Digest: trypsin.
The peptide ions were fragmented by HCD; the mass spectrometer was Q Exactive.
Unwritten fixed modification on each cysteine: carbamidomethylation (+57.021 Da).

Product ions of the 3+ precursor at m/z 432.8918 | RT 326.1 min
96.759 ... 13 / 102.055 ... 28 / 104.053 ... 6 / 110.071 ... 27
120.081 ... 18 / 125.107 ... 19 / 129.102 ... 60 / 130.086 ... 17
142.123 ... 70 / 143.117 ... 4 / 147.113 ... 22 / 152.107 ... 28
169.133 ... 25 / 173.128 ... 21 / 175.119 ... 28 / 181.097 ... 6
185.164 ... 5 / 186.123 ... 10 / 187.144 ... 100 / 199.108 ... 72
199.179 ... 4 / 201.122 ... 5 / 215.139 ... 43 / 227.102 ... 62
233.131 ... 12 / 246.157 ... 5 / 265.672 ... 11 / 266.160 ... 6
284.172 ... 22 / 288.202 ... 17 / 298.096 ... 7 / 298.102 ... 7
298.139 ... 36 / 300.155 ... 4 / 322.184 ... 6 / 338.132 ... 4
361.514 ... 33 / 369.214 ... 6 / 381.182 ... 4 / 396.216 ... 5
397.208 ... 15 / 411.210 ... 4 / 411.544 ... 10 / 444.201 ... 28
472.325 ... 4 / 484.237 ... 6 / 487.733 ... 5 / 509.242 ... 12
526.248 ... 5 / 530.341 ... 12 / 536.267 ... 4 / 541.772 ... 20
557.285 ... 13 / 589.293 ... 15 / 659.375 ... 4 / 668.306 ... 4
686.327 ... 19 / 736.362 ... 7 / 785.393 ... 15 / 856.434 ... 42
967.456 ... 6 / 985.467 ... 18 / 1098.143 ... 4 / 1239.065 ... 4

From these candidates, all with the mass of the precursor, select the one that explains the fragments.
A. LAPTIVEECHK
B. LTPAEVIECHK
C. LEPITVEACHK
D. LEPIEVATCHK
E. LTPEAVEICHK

Answer: E
The matched b and y ions number 3 for A, 8 for B, 3 for C, 3 for D and 10 for E.

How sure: high, 99%
Assigned peaks:
102.055,immonium E
110.071,immonium H
129.102,y1-H2O
130.086,y1-NH3
147.113,y1
187.144,a2
215.139,b2
266.160,y2-H2O
284.172,y2
298.139,internal-PEA
300.155,internal-EAV
361.514,y9 3+
397.208,internal-PEAV
444.201,y3
484.237,y8-H2O 2+
526.248,internal-PEAVE
541.772,y9 2+
557.285,y4
686.327,y5
785.393,y6
856.434,y7
967.456,y8-H2O
985.467,y8